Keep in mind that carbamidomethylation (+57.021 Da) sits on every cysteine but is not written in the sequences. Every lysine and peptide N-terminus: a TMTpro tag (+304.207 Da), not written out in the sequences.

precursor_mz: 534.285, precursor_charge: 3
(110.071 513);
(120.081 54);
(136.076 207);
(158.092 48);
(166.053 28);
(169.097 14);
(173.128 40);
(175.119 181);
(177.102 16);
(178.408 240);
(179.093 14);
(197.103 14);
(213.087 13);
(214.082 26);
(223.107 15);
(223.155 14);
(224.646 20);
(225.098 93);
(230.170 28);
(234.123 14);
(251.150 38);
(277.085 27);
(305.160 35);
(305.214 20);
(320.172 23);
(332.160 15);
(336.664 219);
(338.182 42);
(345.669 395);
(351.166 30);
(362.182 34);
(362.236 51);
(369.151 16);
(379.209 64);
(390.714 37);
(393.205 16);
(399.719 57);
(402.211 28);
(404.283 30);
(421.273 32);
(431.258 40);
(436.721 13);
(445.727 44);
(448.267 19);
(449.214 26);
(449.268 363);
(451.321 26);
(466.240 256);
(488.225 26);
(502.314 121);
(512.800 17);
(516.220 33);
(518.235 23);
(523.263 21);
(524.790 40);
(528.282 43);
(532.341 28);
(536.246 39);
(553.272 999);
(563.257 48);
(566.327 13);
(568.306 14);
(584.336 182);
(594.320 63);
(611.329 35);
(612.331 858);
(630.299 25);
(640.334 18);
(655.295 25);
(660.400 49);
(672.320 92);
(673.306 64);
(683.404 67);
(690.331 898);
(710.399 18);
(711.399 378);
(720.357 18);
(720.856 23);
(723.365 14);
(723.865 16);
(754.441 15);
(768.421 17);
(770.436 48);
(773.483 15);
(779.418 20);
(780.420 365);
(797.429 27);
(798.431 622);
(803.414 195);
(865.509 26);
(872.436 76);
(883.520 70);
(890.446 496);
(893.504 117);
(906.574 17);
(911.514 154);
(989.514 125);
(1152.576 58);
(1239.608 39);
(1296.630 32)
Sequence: GSYVSIHSSGFR, 99%
Modified residues: only the fixed ones; Calculated monoisotopic mass: 1599.8330 Da; Measured neutral mass: 1599.833 Da; Order not fixed by the main ion series: none
Peak annotations:
ion	m/z
immonium H	110.071
immonium F	120.081
immonium Y	136.076
y1-NH3	158.092
y1	175.119
internal-HS-CO	197.103
internal-IH-CO	223.155
internal-HS	225.098
internal-IH	251.150
y2-NH3	305.160
tag ion	305.214
internal-SIH-H2O	320.172
y6-H2O 2+	336.664
internal-SIH	338.182
y6 2+	345.669
y3-NH3	362.182
b1	362.236
internal-HSSG	369.151
y3	379.209
y7-H2O 2+	393.205
y7 2+	402.211
a2	421.273
b2-H2O	431.258
y8-H2O 2+	436.721
y8 2+	445.727
y4-NH3	449.214
b2	449.268
y4	466.240
b7 2+	524.790
p-H2O 3+	528.282
y5-NH3	536.246
y5	553.272
b8 2+	568.306
a3	584.336
b3-H2O	594.320
b3	612.331
b10 2+	640.334
y6-H2O	672.320
y6-NH3	673.306
a4	683.404
y6	690.331
b4	711.399
a5	770.436
b5-H2O	780.420
b5	798.431
y7	803.414
y8-H2O	872.436
a6	883.520
y8	890.446
b6-H2O	893.504
b6	911.514
y9	989.514
y10	1152.576
y11	1239.608

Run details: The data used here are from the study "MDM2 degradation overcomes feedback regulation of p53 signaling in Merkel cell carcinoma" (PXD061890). Sample origin: Homo sapiens. The proteins were cleaved with trypsin. Run on Orbitrap Fusion Lumos, fragmented with HCD.